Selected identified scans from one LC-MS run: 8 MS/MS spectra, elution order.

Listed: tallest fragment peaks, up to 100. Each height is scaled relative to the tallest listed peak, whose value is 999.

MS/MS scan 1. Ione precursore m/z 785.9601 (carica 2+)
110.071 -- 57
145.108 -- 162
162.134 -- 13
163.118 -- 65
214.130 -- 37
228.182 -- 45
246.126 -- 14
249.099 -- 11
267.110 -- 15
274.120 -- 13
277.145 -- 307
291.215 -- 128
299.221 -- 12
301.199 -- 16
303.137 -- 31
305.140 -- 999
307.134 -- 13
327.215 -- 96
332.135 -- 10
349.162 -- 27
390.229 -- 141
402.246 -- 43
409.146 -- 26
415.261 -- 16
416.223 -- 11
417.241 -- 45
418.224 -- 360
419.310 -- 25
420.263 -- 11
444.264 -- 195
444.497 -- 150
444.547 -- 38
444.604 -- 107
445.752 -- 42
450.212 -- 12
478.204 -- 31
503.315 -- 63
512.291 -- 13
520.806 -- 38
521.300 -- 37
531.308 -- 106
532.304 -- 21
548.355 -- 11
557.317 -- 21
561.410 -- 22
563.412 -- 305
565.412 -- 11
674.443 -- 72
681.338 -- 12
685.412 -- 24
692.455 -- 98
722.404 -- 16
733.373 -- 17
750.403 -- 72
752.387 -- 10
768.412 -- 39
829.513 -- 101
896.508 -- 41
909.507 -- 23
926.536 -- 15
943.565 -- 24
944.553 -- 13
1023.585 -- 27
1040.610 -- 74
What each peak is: 291.215 [y1], 563.412 [y2], 692.455 [y3], 829.513 [y4], 415.261 [y4 2+], 943.565 [y5], 1040.610 [y6], 520.806 [y6 2+], 305.140 [b1], 418.224 [b2], 531.308 [b3], 674.443 [y3-H2O], 926.536 [y5-NH3], 1023.585 [y6-NH3], 512.291 [y6-NH3 2+], 277.145 [a1], 390.229 [a2], 503.315 [a3], 249.099 [HE-H2O internal], 267.110 [HE internal], 349.162 [PNH internal], 402.246 [EK[+144.1021] internal], 478.204 [PNHE internal], 750.403 [PNHEK[+144.1021] internal], 110.071 [H immonium], 145.108 [whole tag], 521.300 [y6 2+ iso1], 532.304 [b3 iso1], 944.553 [y5 iso1]
Putative peptide: [+144.1021]-C[+57.0215]IIPNHEK[+144.1021]K[+144.1021]
Confidence: 99%
Other candidates: none close

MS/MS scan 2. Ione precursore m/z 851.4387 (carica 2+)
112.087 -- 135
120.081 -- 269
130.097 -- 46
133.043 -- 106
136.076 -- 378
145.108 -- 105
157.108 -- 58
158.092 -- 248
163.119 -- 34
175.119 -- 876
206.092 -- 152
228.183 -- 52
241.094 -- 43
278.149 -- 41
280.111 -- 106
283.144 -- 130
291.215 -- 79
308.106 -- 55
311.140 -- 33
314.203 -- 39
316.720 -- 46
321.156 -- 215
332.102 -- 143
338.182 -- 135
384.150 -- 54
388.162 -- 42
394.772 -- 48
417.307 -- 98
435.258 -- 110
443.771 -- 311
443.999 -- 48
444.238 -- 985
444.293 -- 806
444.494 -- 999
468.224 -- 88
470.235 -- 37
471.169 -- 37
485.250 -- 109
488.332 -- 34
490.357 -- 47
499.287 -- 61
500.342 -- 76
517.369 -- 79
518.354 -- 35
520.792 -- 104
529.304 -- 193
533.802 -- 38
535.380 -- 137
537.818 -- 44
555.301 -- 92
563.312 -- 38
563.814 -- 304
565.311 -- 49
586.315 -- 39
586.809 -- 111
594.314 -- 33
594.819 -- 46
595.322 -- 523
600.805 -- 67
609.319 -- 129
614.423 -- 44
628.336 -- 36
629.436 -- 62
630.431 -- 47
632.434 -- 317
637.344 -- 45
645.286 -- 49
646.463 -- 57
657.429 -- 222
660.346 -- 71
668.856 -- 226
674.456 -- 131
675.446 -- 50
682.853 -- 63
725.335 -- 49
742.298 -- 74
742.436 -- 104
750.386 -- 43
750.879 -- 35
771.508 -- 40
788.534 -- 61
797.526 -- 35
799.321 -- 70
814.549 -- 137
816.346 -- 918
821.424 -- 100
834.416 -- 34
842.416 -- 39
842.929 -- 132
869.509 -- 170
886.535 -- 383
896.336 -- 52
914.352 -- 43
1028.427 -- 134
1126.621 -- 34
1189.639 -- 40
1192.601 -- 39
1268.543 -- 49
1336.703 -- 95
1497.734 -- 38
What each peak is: 175.119 [y1], 338.182 [y2], 485.250 [y3], 645.286 [y4], 816.346 [y6], 1028.427 [y8], 417.307 [b1], 518.354 [b2], 674.456 [b3], 771.508 [b4], 886.535 [b5], 443.771 [b5 2+], 529.304 [b7 2+], 609.319 [b8 2+], 682.853 [b9 2+], 157.108 [y1-H2O], 158.092 [y1-NH3], 321.156 [y2-NH3], 468.224 [y3-NH3], 742.298 [y5-NH3], 799.321 [y6-NH3], 914.352 [y7-NH3], 1268.543 [y10-NH3], 500.342 [b2-H2O], 657.429 [b3-NH3], 869.509 [b5-NH3], 435.258 [b5-NH3 2+], 520.792 [b7-NH3 2+], 600.805 [b8-NH3 2+], 490.357 [a2], 646.463 [a3], 842.929 [prec-NH3 2+], 280.111 [C[+57.0215]F-CO internal], 283.144 [FY-CO internal], 308.106 [C[+57.0215]F internal], 311.140 [FY internal], 332.102 [GNC[+57.0215] internal], 384.150 [PDGN internal], 470.235 [TRPD internal], 471.169 [C[+57.0215]FY internal], 112.087 [R-NH3 immonium], 120.081 [F immonium], 133.043 [C(cam) immonium], 136.076 [Y immonium], 145.108 [whole tag]
Putative peptide: [+144.1021]-K[+144.1021]TRPDGNC[+57.0215]FYR
Confidence: 99%
Other candidates: none close

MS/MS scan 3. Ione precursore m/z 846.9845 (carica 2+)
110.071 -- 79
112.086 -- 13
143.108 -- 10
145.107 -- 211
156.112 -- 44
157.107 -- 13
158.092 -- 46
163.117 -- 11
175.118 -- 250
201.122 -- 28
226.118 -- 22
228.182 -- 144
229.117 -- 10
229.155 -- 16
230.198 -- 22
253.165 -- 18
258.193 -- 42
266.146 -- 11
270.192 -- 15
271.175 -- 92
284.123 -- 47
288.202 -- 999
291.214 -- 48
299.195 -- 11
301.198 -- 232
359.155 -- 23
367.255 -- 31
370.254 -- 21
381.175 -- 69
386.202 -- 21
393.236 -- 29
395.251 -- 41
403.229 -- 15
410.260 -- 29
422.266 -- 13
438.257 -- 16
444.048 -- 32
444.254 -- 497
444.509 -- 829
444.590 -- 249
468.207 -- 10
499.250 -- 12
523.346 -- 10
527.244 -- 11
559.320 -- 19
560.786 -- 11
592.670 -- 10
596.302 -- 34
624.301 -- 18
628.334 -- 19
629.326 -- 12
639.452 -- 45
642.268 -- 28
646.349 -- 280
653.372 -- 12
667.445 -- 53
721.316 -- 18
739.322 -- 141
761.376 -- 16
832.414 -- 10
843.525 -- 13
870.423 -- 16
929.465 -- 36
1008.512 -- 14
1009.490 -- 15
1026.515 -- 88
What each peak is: 175.118 [y1], 288.202 [y2], 403.229 [y3], 559.320 [y5], 646.349 [y6], 761.376 [y7], 832.414 [y8], 929.465 [y9], 1026.515 [y10], 258.193 [b1], 395.251 [b2], 667.445 [b3], 157.107 [y1-H2O], 158.092 [y1-NH3], 270.192 [y2-H2O], 271.175 [y2-NH3], 386.202 [y3-NH3], 628.334 [y6-H2O], 629.326 [y6-NH3], 1008.512 [y10-H2O], 1009.490 [y10-NH3], 230.198 [a1], 367.255 [a2], 639.452 [a3], 201.122 [DL-CO internal], 229.117 [DL internal], 266.146 [PPA internal], 284.123 [PAD internal], 359.155 [DSGV internal], 370.254 [K[+144.1021]P internal], 381.175 [PPAD internal], 410.260 [HK[+144.1021] internal], 468.207 [PPADS internal], 527.244 [PADSGV internal], 110.071 [H immonium], 112.086 [R-NH3 immonium], 145.107 [whole tag]
Putative peptide: [+144.1021]-LHK[+144.1021]PPADSGVDLR
Confidence: 99%
Other candidates: none close

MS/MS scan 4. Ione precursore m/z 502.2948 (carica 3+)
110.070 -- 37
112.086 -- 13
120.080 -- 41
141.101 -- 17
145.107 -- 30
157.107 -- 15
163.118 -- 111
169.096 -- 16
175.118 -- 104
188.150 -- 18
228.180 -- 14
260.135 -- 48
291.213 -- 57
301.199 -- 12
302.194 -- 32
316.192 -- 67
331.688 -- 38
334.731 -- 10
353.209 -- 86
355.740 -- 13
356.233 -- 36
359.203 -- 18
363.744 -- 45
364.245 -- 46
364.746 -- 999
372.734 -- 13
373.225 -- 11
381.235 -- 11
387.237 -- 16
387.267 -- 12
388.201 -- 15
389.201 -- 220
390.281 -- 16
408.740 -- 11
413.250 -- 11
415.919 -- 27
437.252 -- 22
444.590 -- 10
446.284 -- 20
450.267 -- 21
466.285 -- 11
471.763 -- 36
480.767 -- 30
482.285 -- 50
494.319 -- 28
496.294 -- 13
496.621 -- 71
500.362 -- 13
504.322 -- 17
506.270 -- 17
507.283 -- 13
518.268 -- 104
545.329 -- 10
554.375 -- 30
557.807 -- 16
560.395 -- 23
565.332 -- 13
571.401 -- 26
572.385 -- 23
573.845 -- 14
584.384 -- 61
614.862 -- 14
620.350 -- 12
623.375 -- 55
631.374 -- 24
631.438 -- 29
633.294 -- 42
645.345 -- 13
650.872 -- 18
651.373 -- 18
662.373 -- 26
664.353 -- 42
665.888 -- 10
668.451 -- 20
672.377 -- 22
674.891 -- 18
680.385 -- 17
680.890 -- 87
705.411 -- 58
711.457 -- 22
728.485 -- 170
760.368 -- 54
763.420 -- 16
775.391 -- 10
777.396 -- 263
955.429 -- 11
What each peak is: 175.118 [y1], 560.395 [y3], 631.438 [y4], 728.485 [y5], 364.746 [y5 2+], 573.845 [y8 2+], 623.375 [y9 2+], 415.919 [y9 3+], 260.135 [b1], 359.203 [b2], 506.270 [b3], 662.373 [b4], 331.688 [b4 2+], 777.396 [b5], 389.201 [b5 2+], 665.888 [b9 2+], 157.107 [y1-H2O], 711.457 [y5-NH3], 356.233 [y5-NH3 2+], 413.250 [y6-H2O 2+], 565.332 [y8-NH3 2+], 614.862 [y9-NH3 2+], 645.345 [b4-NH3], 760.368 [b5-NH3], 496.294 [prec-H2O 3+], 496.621 [prec-NH3 3+], 141.101 [PA-CO internal], 169.096 [PA internal], 518.268 [VFRD internal], 554.375 [PALK[+144.1021] internal], 112.086 [R-NH3 immonium], 120.080 [F immonium], 145.107 [whole tag]
Putative peptide: [+144.1021]-DVFRDPALK[+144.1021]R
Confidence: 99%
Other candidates: none close

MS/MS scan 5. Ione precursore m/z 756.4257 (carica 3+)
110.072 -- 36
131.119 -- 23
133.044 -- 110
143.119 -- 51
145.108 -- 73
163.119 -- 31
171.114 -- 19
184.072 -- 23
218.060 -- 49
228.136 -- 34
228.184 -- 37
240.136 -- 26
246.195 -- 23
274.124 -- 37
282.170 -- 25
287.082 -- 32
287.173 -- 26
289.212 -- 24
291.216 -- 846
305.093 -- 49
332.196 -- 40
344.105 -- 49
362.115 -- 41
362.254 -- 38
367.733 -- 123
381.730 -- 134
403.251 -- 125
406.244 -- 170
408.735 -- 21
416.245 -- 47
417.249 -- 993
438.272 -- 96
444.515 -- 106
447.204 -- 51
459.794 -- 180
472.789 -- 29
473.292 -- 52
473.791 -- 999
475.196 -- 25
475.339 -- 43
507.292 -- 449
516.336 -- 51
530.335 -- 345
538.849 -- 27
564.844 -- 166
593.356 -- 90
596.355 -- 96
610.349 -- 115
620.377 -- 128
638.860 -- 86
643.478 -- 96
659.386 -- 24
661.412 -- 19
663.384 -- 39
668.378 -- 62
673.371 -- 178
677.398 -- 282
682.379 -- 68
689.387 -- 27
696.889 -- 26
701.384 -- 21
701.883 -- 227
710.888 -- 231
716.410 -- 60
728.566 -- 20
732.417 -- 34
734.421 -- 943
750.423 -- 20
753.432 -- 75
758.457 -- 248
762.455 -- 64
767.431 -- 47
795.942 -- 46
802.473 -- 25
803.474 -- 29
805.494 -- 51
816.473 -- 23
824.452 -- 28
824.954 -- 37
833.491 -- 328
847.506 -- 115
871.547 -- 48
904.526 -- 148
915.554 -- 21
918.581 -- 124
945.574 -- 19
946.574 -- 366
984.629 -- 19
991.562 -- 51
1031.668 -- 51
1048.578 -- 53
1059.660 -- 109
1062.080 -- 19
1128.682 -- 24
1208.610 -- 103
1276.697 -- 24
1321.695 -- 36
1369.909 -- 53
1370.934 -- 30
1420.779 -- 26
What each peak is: 291.216 [y1], 406.244 [y2], 507.292 [y3], 620.377 [y4], 677.398 [y5], 734.421 [y6], 847.506 [y7], 904.526 [y8], 991.562 [y9], 1048.578 [y10], 1208.610 [y11], 1321.695 [y12], 282.170 [b1], 438.272 [b2], 663.384 [b4], 332.196 [b4 2+], 762.455 [b5], 381.730 [b5 2+], 833.491 [b6], 417.249 [b6 2+], 946.574 [b7], 473.791 [b7 2+], 1059.660 [b8], 530.335 [b8 2+], 610.349 [b9 2+], 638.860 [b10 2+], 682.379 [b11 2+], 1420.779 [b12], 710.888 [b12 2+], 767.431 [b13 2+], 795.942 [b14 2+], 824.452 [b15 2+], 659.386 [y5-H2O], 716.410 [y6-H2O], 408.735 [b6-NH3 2+], 673.371 [b11-H2O 2+], 701.883 [b12-H2O 2+], 805.494 [a6], 918.581 [a7], 1031.668 [a8], 750.423 [prec-H2O 3+], 143.119 [VA-CO internal], 171.114 [VA internal], 218.060 [C[+57.0215]G internal], 228.136 [QV internal], 274.124 [IC[+57.0215] internal], 287.082 [C[+57.0215]GS-H2O internal], 305.093 [C[+57.0215]GS internal], 362.115 [C[+57.0215]GSG internal], 110.072 [H immonium], 133.044 [C(cam) immonium], 145.108 [whole tag], 824.954 [b15 2+ iso1]
Putative peptide: [+144.1021]-HRPQVAIIC[+57.0215]GSGLGGLTDK[+144.1021]
Confidence: 99%
Other candidates: none close

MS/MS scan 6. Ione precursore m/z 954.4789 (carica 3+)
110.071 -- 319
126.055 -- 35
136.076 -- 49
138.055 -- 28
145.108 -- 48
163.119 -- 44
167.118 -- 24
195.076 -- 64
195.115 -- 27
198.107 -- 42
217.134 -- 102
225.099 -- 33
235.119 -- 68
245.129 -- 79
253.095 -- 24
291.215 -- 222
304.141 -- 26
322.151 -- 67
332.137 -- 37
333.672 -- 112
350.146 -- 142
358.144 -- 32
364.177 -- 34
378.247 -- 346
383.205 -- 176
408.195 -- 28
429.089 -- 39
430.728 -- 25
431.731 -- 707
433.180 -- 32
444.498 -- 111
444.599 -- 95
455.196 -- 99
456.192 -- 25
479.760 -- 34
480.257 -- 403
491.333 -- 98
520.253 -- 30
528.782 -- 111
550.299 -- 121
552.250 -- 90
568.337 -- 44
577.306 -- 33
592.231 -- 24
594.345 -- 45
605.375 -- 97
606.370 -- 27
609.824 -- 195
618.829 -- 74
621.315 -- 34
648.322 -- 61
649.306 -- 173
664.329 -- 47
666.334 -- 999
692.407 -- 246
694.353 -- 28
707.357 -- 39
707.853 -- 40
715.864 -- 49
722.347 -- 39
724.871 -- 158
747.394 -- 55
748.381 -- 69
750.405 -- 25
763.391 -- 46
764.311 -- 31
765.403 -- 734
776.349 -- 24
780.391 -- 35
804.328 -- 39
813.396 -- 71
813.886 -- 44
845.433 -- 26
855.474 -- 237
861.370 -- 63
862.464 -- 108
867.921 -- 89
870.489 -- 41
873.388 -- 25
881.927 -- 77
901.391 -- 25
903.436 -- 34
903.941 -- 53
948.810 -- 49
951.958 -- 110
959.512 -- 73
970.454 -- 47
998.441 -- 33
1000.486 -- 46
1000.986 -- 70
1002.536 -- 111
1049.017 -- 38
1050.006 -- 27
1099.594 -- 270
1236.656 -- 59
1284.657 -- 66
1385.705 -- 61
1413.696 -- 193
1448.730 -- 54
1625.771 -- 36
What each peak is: 291.215 [y1], 378.247 [y2], 491.333 [y3], 605.375 [y4], 692.407 [y5], 855.474 [y6], 1002.536 [y7], 1099.594 [y8], 550.299 [y8 2+], 1236.656 [y9], 618.829 [y9 2+], 1448.730 [y11], 724.871 [y11 2+], 903.436 [y14 2+], 951.958 [y15 2+], 1000.486 [y16 2+], 1049.017 [y17 2+], 666.334 [b4], 333.672 [b4 2+], 765.403 [b5], 383.205 [b5 2+], 862.464 [b6], 431.731 [b6 2+], 959.512 [b7], 480.257 [b7 2+], 528.782 [b8 2+], 577.306 [b9 2+], 1284.657 [b10], 1413.696 [b11], 707.357 [b11 2+], 1625.771 [b13], 813.396 [b13 2+], 881.927 [b14 2+], 609.824 [y9-H2O 2+], 715.864 [y11-H2O 2+], 780.391 [y12-H2O 2+], 648.322 [b4-H2O], 649.306 [b4-NH3], 747.394 [b5-H2O], 748.381 [b5-NH3], 845.433 [b6-NH3], 1385.705 [a11], 948.810 [prec-NH3 3+], 167.118 [PP-CO internal], 195.115 [PP internal], 217.134 [PF-CO internal], 225.099 [DH-CO internal], 235.119 [HP internal], 245.129 [PF internal], 253.095 [DH internal], 350.146 [PDH internal], 358.144 [PME internal], 408.195 [PFY internal], 455.196 [PPME internal], 520.253 [PPPPM internal], 552.250 [PPPME internal], 722.347 [PFYSNI internal], 110.071 [H immonium], 136.076 [Y immonium], 145.108 [whole tag], 456.192 [PPME internal iso1], 606.370 [y4 iso1], 707.853 [b11 2+ iso1], 813.886 [b13 2+ iso1], 903.941 [y14 2+ iso1], 1000.986 [y16 2+ iso1]
Putative peptide: [+144.1021]-RSYDVPPPPMEPDHPFYSNISK[+144.1021]
Confidence: 99%
Other candidates: none close

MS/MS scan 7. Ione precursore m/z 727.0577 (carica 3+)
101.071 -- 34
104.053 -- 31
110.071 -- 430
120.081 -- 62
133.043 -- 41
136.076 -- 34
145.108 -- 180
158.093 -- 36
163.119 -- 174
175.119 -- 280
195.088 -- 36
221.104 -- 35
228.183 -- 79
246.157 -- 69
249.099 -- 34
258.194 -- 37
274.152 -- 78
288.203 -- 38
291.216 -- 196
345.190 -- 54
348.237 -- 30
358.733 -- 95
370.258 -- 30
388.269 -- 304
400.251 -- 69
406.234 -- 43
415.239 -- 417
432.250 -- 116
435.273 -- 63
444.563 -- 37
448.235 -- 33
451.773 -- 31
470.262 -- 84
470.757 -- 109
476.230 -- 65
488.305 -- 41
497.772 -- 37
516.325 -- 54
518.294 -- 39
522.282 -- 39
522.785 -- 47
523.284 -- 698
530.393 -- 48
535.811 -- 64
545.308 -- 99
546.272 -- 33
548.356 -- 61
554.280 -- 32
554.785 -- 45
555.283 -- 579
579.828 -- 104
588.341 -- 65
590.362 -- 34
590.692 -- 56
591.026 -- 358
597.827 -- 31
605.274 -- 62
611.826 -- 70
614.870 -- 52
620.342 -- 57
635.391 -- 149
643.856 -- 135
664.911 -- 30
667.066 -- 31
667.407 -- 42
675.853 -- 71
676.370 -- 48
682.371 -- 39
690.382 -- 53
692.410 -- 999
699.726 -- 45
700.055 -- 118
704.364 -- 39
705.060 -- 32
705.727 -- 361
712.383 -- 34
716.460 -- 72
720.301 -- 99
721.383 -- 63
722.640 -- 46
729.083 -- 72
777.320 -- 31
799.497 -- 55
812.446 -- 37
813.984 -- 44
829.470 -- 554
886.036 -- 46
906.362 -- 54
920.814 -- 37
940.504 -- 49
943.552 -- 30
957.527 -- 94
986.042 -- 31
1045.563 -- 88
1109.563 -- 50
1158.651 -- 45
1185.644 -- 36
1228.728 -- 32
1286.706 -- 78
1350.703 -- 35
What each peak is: 175.119 [y1], 288.203 [y2], 435.273 [y3], 548.356 [y4], 635.391 [y5], 692.410 [y6], 829.470 [y7], 415.239 [y7 2+], 957.527 [y8], 535.811 [y9 2+], 1185.644 [y10], 258.194 [b1], 530.393 [b2], 716.460 [b4], 358.733 [b4 2+], 432.250 [b5 2+], 497.772 [b6 2+], 1109.563 [b7], 555.283 [b7 2+], 611.826 [b8 2+], 1350.703 [b9], 675.853 [b9 2+], 158.093 [y1-NH3], 812.446 [y7-NH3], 406.234 [y7-H2O 2+], 940.504 [y8-NH3], 470.262 [y8-H2O 2+], 470.757 [y8-NH3 2+], 799.497 [b5-CH4SO], 1045.563 [b7-CH4SO], 546.272 [b7-H2O 2+], 1158.651 [b8-CH4SO], 1286.706 [b9-CH4SO], 705.727 [prec-CH4SO 3+], 721.383 [prec-NH3 3+], 195.088 [HG internal], 101.071 [Q immonium], 104.053 [M immonium], 110.071 [H immonium], 120.081 [F immonium], 145.108 [whole tag]
Putative peptide: [+144.1021]-LK[+144.1021]GEM[+15.9949]MDLQHGSLFLR
Confidence: 85%
Other candidates: [+144.1021]-LK[+144.1021]GEMM[+15.9949]DLQHGSLFLR 15%
These differ only in where the modification sits.

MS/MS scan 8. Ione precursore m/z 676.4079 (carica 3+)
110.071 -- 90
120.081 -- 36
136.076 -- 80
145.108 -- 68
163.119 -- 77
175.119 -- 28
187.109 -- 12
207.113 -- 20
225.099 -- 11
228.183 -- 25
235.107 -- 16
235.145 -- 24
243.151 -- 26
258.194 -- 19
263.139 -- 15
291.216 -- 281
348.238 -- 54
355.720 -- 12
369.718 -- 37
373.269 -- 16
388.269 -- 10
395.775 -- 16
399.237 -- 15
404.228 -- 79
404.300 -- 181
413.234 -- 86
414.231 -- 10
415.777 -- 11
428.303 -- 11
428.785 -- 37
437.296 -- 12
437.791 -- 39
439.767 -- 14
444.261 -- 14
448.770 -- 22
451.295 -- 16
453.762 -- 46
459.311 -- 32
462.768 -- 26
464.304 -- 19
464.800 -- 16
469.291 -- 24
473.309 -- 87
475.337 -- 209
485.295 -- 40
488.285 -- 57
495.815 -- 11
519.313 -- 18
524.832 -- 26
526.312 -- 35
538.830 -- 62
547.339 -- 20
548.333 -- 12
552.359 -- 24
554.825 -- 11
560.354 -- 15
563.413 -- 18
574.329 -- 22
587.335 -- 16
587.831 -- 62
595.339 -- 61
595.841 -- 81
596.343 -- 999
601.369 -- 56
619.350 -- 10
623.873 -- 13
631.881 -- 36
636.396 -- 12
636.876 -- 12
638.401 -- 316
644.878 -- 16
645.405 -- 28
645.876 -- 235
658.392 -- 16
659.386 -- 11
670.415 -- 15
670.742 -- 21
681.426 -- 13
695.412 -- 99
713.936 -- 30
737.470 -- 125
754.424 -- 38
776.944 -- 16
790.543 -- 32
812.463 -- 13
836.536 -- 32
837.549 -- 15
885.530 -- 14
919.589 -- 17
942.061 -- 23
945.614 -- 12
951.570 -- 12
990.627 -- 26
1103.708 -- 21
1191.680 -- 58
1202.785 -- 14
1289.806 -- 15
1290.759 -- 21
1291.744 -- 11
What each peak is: 291.216 [y1], 404.300 [y2], 475.337 [y3], 638.401 [y4], 737.470 [y5], 836.536 [y6], 951.570 [y7], 437.791 [b5 2+], 945.614 [b6], 473.309 [b6 2+], 538.830 [b7 2+], 1191.680 [b8], 596.343 [b8 2+], 1290.759 [b9], 645.876 [b9 2+], 695.412 [b10 2+], 776.944 [b11 2+], 812.463 [b12 2+], 428.785 [b5-H2O 2+], 464.304 [b6-H2O 2+], 464.800 [b6-NH3 2+], 587.335 [b8-H2O 2+], 587.831 [b8-NH3 2+], 636.876 [b9-H2O 2+], 207.113 [YA-CO internal], 235.107 [YA internal], 235.145 [VY-CO internal], 263.139 [VY internal], 136.076 [Y immonium], 145.108 [whole tag], 837.549 [y6 iso1], 1291.744 [b9 iso1]
Putative peptide: [+144.1021]-RK[+144.1021]TVTAMDVVYALK[+144.1021]
Confidence: 99%
Other candidates: none close

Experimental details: This one is from Homo sapiens. iTRAQ 4-plex labelled peptides from HCT116 clones, SCX fractionation, reversed-phase LC-MS/MS on LTQ Orbitrap Velos with HCD (and CID) fragmentation. Recorded for this sample: strain: HCT116; material: cells; health: colorectal cancer; itraq mix: metastatic clone (116, 117) vs non-metastatic parent clone (114, 115). The peptides result from digestion with trypsin. Run on LTQ Orbitrap Velos.